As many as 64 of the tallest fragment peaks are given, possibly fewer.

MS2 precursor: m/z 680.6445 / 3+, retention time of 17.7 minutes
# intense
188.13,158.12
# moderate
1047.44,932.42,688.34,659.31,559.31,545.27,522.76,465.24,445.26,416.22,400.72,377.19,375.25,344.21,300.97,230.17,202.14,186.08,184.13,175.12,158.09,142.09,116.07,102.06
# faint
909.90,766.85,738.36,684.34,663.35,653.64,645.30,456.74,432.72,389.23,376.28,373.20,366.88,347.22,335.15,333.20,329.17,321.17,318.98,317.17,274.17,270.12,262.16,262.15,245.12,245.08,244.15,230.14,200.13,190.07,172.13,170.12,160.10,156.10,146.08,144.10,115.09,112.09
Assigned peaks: Imm-E at 102.06, Imm-R-17 at 112.09, y1-17 at 158.09, y1 at 175.12, intact tag at 230.17, y2-17 at 245.12, y2 at 262.15, b1 at 344.21, y7-64^2+ at 400.72, y4-64 at 416.22, y7^2+ at 432.72, b2 at 445.26, y5-64 at 545.27, b3 at 559.31, precursor-64^3+ at 659.31, b4 at 688.34, b6 at 932.42, b7 at 1047.44
Peptide: (tmt)-NTNEEDDEVREAM(ox)SR - confident
Elemental formula: C76[13C]4H131N24[15N]O35S
Calculated mass: 2038.9065 Da
Share of listed intensity explained: 31%
Cleavages seen: 9 of 14
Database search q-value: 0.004
From protein: Double-strand break repair protein MRE11 (Mre11, Q61216)
Species: Mus musculus
Neutral mass: 2038.912 Da

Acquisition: Species: Mus musculus. Sample details: strain: C57BL/6 background; material: tibialis anterior muscle; health: mixed: healthy and Duchenne muscular dystrophy models; time: 80 weeks of age; multiplexed genotypes: wild type, mdx, mdx52 (3 mice each); fraction: IEF fraction 23. Proteins were digested with trypsin. Precursors were fragmented using HCD; instrument: Q Exactive.